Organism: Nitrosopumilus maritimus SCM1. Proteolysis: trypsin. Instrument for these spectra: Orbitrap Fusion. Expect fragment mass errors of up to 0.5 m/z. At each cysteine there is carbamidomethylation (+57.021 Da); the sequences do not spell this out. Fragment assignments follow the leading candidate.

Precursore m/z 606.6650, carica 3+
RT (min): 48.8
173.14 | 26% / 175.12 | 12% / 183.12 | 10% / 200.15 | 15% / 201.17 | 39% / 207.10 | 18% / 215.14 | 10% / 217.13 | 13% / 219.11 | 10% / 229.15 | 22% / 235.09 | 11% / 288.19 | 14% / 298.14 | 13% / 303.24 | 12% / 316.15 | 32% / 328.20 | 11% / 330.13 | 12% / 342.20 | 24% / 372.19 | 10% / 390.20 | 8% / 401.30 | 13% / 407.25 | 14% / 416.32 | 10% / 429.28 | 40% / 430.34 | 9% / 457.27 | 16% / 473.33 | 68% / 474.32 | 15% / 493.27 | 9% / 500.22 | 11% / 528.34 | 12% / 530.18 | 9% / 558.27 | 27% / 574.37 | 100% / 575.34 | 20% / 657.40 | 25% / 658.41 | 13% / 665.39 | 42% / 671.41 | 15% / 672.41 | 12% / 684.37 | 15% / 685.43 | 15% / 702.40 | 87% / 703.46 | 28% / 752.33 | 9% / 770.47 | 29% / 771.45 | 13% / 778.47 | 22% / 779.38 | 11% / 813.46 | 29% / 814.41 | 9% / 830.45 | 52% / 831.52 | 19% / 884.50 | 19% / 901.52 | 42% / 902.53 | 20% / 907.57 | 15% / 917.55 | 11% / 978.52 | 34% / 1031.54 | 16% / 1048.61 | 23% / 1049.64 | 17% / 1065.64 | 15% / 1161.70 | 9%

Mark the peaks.
y1	175.12
y2	303.24
y3	416.32
y4	473.33
y5	574.37
y6	702.40
y7	830.45
y8	901.52
y9	1048.61
y10	1161.70
b2	201.17
b3	316.15
b4	429.28
b5	528.34
b6	657.40
b7	770.47
b8	917.55
y6-H2O	684.37
y6-NH3	685.43
y8-NH3	884.50
y9-NH3	1031.54
b2-H2O	183.12
b3-H2O	298.14
a2	173.14
a3	288.19
a4	401.30
y7-NH3 or b15-H2O++	813.46
b4 13C	430.34
y4 13C	474.32
y5 13C	575.34
b6 13C	658.41
y6 13C	703.46
b7 13C	771.45
y7 13C	831.52
y8 13C	902.53
y9 13C	1049.64

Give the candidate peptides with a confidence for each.
VTDLVEIFAQQTGLQR
Match confidence: almost certain, 99%

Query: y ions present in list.
y1, y2, y3, y4, y5, y6, y7, y8, y9 and y10.

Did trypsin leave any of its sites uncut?
None.

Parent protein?
MIP18 family-like domain-containing protein (Nmar_0172, A9A1U7), residues 162 to 177.